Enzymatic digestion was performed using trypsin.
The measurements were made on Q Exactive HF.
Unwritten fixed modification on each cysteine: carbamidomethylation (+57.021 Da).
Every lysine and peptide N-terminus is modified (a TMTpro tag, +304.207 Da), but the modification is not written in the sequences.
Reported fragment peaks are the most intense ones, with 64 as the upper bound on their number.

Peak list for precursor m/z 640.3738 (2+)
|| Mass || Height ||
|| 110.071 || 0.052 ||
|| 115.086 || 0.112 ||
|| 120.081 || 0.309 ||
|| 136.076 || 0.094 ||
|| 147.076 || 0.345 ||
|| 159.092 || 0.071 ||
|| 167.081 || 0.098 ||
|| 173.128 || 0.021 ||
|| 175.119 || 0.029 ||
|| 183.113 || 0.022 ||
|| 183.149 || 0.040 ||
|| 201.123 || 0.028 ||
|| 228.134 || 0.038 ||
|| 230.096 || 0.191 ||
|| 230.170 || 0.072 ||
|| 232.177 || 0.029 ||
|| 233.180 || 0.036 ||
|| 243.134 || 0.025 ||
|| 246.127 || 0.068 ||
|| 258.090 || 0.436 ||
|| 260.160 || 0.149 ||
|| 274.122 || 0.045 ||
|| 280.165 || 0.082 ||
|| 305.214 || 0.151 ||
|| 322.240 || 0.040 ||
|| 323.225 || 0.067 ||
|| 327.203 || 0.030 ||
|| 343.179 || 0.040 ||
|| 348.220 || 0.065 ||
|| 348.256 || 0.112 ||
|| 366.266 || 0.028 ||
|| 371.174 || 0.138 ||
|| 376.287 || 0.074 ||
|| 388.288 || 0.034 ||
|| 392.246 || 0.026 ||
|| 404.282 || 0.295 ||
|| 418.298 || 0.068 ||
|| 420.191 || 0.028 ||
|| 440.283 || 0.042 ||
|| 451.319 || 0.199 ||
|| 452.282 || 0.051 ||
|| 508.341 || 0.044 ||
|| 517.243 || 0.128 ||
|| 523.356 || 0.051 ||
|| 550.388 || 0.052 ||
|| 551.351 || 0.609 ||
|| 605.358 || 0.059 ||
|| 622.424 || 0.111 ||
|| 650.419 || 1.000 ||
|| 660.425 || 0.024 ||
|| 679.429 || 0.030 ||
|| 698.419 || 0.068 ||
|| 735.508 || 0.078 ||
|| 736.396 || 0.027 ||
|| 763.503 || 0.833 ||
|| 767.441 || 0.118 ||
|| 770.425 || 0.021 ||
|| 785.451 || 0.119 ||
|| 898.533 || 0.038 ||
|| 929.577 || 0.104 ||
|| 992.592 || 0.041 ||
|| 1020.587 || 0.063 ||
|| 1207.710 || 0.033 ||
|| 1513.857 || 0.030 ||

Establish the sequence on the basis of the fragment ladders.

Neutral mass 1278.733 Da (precursor m/z 640.3738, 2+).

y ions, from the C-terminus, starting at water plus a proton (19.018):
y1 147.076: +128.058 = Q
y2 260.160: +113.084 = L/I
y3 420.191: +160.031 = C(+57.02)
y4 517.243: +97.052 = P
Subtract the last y ion from the whole peptide (MH+): 762.50 = residues left unassigned

b ions in order from the N-terminus, measured from a proton (1.007):
b1 404.282: +403.275 = V with the terminal +304.21
b2 551.351: +147.069 = F
b3 650.419: +99.068 = V
b4 763.503: +113.084 = L/I
b6 1020.587: +257.084 = a gap that may be C(+57.02) + P, or E + Q (this step gives no order)
Subtract the last b ion from the whole peptide (MH+, less water): 241.14 = a gap that may be L/I + Q (this step gives no order)

VFVLPCIQ matches; calculated mass 1278.733 Da. The ladders do not distinguish L from I.

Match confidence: very strong, 99%
Annotated peaks: y_1 147.076; y_2 260.160; y_3 420.191; y_4 517.243; b_1 404.282; b_2 551.351; b_3 650.419; b_4 763.503; b_6 1020.587; y_2-NH3 243.134; a_1 376.287; a_2 523.356; a_3 622.424; a_4 735.508; a_6 992.592; int. PC-CO 230.096; int. CI-CO 246.127; int. PC 258.090; int. CI 274.122; int. LPC 371.174; imm(F) 120.081; tag ion 305.214